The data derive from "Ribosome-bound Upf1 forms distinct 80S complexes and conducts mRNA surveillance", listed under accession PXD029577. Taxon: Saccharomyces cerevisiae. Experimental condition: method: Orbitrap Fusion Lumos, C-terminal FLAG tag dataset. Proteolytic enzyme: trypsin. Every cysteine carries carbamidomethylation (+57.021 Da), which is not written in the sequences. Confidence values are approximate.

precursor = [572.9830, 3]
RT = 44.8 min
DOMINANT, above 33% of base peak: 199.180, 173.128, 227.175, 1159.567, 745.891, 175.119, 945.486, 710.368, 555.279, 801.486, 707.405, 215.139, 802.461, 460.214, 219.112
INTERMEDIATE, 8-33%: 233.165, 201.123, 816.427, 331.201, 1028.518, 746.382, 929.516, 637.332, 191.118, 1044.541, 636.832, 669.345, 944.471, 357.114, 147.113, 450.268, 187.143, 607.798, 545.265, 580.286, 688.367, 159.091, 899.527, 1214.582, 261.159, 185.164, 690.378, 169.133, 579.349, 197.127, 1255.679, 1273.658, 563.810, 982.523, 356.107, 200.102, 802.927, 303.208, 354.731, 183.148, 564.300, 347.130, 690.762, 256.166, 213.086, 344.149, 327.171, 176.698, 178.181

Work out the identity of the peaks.
175.119 y1 +R, 303.208 y2 +K, 688.367 y5 +EQQ, 816.427 y6 +Q, 929.516 y7 +L, 1044.541 y8 +D, 1159.567 y9 +D, 580.286 y9^2, 636.832 y10^2 +L, 710.368 y11^2 +F, 745.891 y12^2 +A, 227.175 b2 +IL, 199.180 a2, 637.332 y10^2+i

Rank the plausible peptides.
ILAFLDDLQEQQKR (very strong)

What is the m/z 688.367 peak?
The peak at m/z 688.367 is y5: the last 5 residues (EQQKR), charge 1+.

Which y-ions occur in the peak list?
y1, y2, y5, y6, y7, y8, y9, y10, y11 and y12.

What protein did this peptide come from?
AP-1-like transcription factor YAP2 (CAD1, P24813), residues 116 to 129.

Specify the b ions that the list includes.
b2.